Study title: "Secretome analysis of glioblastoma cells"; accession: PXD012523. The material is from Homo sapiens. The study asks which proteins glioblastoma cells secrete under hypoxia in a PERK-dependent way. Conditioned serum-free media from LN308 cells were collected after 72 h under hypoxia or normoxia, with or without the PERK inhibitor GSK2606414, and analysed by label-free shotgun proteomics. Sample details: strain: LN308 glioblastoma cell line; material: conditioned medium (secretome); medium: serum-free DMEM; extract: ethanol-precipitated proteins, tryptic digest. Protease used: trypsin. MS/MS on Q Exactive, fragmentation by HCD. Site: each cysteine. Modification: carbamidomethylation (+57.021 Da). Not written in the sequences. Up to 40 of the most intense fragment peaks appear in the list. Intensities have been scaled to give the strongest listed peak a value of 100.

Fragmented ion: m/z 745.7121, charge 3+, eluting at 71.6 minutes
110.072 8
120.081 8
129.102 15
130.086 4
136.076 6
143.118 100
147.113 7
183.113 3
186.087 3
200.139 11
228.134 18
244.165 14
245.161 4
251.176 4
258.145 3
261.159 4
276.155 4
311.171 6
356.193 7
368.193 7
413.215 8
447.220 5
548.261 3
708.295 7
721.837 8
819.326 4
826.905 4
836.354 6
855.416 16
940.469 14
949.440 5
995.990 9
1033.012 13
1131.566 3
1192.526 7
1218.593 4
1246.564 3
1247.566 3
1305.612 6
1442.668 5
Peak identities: none
Leading candidate: no reliable match
Measured neutral mass: 2234.114 Da